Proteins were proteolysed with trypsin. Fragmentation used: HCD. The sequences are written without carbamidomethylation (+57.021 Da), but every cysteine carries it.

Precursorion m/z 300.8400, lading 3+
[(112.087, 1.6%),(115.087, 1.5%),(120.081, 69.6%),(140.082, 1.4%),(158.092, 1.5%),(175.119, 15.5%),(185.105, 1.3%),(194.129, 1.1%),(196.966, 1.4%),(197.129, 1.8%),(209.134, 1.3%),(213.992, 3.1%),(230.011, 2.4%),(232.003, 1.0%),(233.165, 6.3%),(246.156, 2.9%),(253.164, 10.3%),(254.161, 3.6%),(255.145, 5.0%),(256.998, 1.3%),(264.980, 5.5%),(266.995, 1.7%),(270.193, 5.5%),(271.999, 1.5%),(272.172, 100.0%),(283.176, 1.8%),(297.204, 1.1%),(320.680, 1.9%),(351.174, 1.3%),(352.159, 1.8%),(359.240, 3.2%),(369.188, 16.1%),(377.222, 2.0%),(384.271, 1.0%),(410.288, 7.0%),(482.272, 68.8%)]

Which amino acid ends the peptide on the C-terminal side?
R, arginine.

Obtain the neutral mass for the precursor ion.
It is 899.498 Da, since (m/z − 1.00728) × 3 gives that value.

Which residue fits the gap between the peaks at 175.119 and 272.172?
They sit 97.053 apart, and that matches proline (P) (residue mass 97.053).

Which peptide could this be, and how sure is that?
1) FIRPDPR	0.98

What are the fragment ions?
175.119 y1; 272.172 y2; 320.680 y5++; 377.222 y6++; 209.134 b3++; 158.092 y1-NH3; 254.161 y2-H2O; 255.145 y2-NH3; 369.188 y3-H2O; 233.165 a2; 270.193 IR internal; 482.272 IRPD internal; 112.087 immonium R-NH3; 120.081 immonium F

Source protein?
FAS-associated factor 2 (FAF2, Q96CS3), residues 120 to 126.

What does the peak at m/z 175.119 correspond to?
m/z 175.119 is due to y1, that is, the last residue (R), charge 1+.

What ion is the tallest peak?
Ion y2 is the peak at m/z 272.172: the last 2 residues (PR), charge 1+.

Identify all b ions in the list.
b3.